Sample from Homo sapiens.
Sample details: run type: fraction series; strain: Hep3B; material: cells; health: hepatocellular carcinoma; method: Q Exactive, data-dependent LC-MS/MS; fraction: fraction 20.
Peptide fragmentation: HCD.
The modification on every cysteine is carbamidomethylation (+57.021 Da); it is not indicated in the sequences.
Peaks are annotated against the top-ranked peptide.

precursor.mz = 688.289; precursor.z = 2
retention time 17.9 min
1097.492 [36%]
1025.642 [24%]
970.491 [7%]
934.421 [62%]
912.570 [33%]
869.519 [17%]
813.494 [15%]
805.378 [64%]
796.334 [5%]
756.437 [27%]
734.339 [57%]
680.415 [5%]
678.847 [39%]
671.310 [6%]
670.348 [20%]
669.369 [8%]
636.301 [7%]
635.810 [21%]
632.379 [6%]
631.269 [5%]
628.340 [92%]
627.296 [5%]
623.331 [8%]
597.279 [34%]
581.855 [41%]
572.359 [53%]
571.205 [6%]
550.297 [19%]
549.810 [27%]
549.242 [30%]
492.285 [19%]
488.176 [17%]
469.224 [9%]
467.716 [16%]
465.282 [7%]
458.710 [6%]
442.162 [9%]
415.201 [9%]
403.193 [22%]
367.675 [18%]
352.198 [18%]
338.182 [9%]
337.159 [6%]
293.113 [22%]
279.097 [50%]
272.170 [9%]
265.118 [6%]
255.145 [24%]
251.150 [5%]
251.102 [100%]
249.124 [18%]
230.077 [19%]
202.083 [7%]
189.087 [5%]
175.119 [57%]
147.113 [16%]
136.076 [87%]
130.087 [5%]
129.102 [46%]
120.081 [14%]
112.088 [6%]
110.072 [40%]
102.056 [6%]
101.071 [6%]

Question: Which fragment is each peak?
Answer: y1 (175.119); y2 (338.182); y3 (469.224); y4 (597.279); y5 (734.339); y5^2+ (367.675); y6 (805.378); y6^2+ (403.193); y7 (934.421); y7^2+ (467.716); y8 (1097.492); y8^2+ (549.242); b2 (279.097); b3 (442.162); b4 (571.205); y7-H2O^2+ (458.710); a2 (251.102); internal-YE-CO (265.118); internal-YE (293.113); imm. Q (101.071); imm. E (102.056); imm. H (110.072); imm. R-NH3 (112.088); imm. Y (136.076)

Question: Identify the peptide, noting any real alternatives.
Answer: DYYEAHQMYR (very high, 99%)

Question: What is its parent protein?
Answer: Golgi to ER traffic protein 4 homolog (GET4, Q7L5D6), residues 38 to 47.

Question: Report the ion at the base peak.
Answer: The peak at m/z 251.102 comes from a2, that is, the first 2 residues (DY), charge 1+, minus CO.

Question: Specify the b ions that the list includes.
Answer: b2, b3 and b4.

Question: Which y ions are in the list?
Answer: y1, y2, y3, y4, y5, y6, y7 and y8.